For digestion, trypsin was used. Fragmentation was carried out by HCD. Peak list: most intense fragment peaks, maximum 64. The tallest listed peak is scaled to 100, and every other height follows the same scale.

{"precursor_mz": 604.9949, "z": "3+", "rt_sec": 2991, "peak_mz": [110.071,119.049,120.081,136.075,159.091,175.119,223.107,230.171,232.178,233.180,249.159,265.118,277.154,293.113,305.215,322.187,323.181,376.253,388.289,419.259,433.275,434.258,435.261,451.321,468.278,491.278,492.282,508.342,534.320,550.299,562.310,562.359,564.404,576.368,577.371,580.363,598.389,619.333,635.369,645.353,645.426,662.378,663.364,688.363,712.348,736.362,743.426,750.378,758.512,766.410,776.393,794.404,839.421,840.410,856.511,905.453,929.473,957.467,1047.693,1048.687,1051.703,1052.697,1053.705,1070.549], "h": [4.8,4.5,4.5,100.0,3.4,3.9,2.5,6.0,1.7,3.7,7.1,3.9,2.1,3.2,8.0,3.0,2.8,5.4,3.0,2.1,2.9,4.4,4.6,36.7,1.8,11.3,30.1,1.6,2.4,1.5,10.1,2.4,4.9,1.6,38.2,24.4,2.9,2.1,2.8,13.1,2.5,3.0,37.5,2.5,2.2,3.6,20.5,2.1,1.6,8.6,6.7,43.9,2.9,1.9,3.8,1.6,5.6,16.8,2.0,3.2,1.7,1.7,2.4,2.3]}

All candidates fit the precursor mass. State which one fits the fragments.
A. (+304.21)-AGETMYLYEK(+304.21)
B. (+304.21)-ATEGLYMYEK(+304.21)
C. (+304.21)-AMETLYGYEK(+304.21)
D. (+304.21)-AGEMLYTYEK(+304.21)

(+304.21)-AGETMYLYEK(+304.21), candidate A. b and y ions matched: 10 for A, 6 for B, 5 for C and 7 for D.

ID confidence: 0.99
Annotated peaks: 136.075: immonium Y, 249.159: int(YL-CO), 265.118: int(YE-CO), 277.154: int(YL), 293.113: int(YE), 305.215: tag ion, 376.253: b1, 433.275: b2, 451.321: y1, 534.320: a3, 580.363: y2, 635.369: a4, 645.353: b4-H2O, 663.364: b4, 743.426: y3, 766.410: a5, 776.393: b5-H2O, 794.404: b5, 856.511: y4, 929.473: a6, 957.467: b6, 1070.549: b7